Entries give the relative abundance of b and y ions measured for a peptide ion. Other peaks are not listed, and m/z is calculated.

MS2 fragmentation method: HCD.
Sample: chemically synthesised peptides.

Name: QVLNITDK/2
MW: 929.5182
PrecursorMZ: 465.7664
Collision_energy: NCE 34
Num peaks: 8
147.113 79 y1
228.134 100 b2
262.140 7 y2
341.218 25 b3
352.203 8 y6++
363.187 20 y3
476.271 15 y4
703.398 30 y6

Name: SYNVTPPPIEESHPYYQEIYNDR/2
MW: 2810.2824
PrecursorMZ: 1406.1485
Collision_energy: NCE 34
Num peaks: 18
175.119 41 y1
251.103 35 b2
365.146 38 b3
464.214 9 b4
565.262 9 b5
567.252 12 y4
680.336 14 y5
809.379 6 y6
1026.969 26 y16++
1066.484 8 b18++
1075.495 65 y17++
1100.501 12 y8
1124.021 69 y18++
1263.564 10 y9
1360.617 100 y10
1497.676 15 y11
1584.708 18 y12
1713.750 15 y13

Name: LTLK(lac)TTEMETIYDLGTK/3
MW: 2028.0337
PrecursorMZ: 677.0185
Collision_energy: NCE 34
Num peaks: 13
147.113 31 y1
215.139 39 b2
248.160 13 y2
305.182 17 y3
418.266 37 y4
528.339 13 b4
533.293 26 y5
696.356 100 y6
809.440 23 y7
859.477 12 b7
910.488 37 y8
990.518 8 b8
1039.531 9 y9

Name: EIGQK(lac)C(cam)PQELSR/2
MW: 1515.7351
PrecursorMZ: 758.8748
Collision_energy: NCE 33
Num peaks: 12
175.119 26 y1
243.134 6 b2
262.151 15 y2
300.155 1 b3
365.198 2 y6++
375.235 12 y3
428.214 2 b4
504.278 8 y4
628.330 2 b5
632.336 5 y5
729.389 100 y6
1274.616 4 y10

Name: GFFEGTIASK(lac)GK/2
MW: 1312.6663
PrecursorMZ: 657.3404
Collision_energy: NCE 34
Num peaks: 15
147.113 10 y1
204.134 18 y2
205.097 31 b2
352.166 20 b3
404.250 31 y3
481.208 2 b4
491.282 53 y4
538.230 2 b5
562.320 74 y5
639.277 2 b6
675.404 34 y6
776.451 17 y7
833.473 100 y8
962.515 51 y9
1109.584 22 y10

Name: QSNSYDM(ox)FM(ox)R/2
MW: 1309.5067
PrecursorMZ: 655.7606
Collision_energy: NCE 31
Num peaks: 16
175.119 100 y1
216.098 53 b2
322.154 23 y2
417.173 4 b4
447.678 4 y6++
469.223 30 y3
491.194 2 y7++
548.215 5 y8++
591.731 3 y9++
616.258 40 y4
695.263 4 b6
731.285 94 y5
894.348 40 y6
981.380 18 y7
1095.423 16 y8
1182.455 11 y9

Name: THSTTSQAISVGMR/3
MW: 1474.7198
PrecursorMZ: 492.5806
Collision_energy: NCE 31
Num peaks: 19
175.119 95 y1
239.114 5 b2
306.159 42 y2
326.146 3 b3
407.688 3 b8++
462.249 37 y4
507.746 7 b10++
528.241 2 b5
549.281 100 y5
557.280 1 b11++
615.273 7 b6
619.314 16 y12++
651.311 2 b13++
662.365 10 y6
733.403 15 y7
743.332 16 b7
814.369 31 b8
927.453 1 b9
948.493 3 y9

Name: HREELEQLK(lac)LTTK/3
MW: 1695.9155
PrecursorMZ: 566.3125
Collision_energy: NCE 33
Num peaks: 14
147.113 100 y1
276.630 40 b4++
333.172 30 b5++
349.208 18 y3
397.693 46 b6++
461.723 34 b7++
462.292 25 y4
552.253 20 b4
662.408 49 y5
665.337 33 b5
775.492 35 y6
794.379 21 b6
922.438 17 b7
1035.522 17 b8

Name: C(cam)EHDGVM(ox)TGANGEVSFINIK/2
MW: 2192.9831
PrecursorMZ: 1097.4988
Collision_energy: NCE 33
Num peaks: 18
147.113 41 y1
260.197 39 y2
374.240 100 y3
487.324 36 y4
599.188 47 b5
634.392 19 y5
721.424 48 y6
820.493 17 y7
952.962 10 y18++
1003.361 10 b9
1006.557 21 y9
1120.600 25 y10
1191.637 9 y11
1245.462 16 b12
1248.658 36 y12
1349.706 29 y13
1496.741 13 y14
1652.831 9 y16

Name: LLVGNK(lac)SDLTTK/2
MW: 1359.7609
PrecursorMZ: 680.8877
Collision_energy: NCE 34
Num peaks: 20
147.113 7 y1
227.175 77 b2
248.160 11 y2
326.244 3 b3
349.208 13 y3
383.265 1 b4
432.737 3 y7++
462.292 13 y4
489.759 4 y8++
497.308 1 b5
518.269 5 y9++
567.804 17 y10++
577.319 10 y5
664.351 34 y6
697.424 2 b6
864.467 18 y7
978.510 15 y8
1035.532 100 y9
1134.600 54 y10
1247.684 15 y11

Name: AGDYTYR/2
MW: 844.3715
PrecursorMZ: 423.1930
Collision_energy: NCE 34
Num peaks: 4
129.066 5 b2
175.119 100 y1
244.093 14 b3
338.182 39 y2

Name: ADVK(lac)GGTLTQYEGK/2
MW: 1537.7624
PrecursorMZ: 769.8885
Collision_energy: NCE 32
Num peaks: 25
147.113 7 y1
187.071 17 b2
204.134 34 y2
286.140 24 b3
333.177 16 y3
486.256 11 b4
496.240 35 y4
543.277 3 b5
600.299 2 b6
624.299 15 y5
627.322 16 y11++
676.856 1 y12++
701.346 2 b7
725.346 25 y6
814.430 1 b8
838.430 12 y7
915.478 1 b9
939.478 8 y8
996.500 22 y9
1043.537 1 b10
1053.521 100 y10
1206.600 1 b11
1253.637 19 y11
1352.706 2 y12
1392.664 1 b13

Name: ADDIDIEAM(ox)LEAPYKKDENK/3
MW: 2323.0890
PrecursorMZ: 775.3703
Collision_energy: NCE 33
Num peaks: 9
147.113 30 y1
187.071 18 b2
261.156 9 y2
302.098 100 b3
415.182 73 b4
530.209 47 b5
643.293 41 b6
1021.531 15 y8
1069.520 11 y18++